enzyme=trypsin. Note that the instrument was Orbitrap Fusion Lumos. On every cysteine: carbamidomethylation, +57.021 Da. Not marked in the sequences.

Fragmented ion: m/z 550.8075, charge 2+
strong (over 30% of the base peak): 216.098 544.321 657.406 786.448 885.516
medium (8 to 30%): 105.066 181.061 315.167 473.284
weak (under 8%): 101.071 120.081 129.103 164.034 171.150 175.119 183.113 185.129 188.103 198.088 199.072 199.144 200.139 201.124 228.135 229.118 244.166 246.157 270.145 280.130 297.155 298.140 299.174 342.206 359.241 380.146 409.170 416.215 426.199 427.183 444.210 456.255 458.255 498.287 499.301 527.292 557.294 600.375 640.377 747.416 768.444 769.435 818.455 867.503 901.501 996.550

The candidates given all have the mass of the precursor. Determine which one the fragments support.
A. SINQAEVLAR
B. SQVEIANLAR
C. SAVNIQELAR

Answer B: SQVEIANLAR. How many b and y ions does each candidate match? 6 for A, 12 for B and 3 for C.

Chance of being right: 99%
Explained peaks: 885.516 (y8) | 216.098 (b2) | 786.448 (y7) | 657.406 (y6) | 544.321 (y5) | 315.167 (b3) | 473.284 (y4) | 444.210 (b4) | 199.072 (b2-NH3) | 175.119 (y1) | 996.550 (y9-NH3) | 229.118 (int VE) | 768.444 (y7-H2O) | 246.157 (y2) | 498.287 (y9-H2O++) | 427.183 (b4-NH3) | 188.103 (a2) | 201.124 (int VE-CO) | 359.241 (y3) | 198.088 (b2-H2O) | 298.140 (b3-NH3) | 228.135 (int QV) | 342.206 (int VEI) | 867.503 (y8-H2O) | 527.292 (y5-NH3) | 426.199 (b4-H2O) | 557.294 (b5) | 640.377 (y6-NH3) | 299.174 (int IAN) | 416.215 (a4) | 456.255 (y4-NH3) | 101.071 (Imm-Q) | 200.139 (int QV-CO) | 185.129 (int IA) | 297.155 (b3-H2O)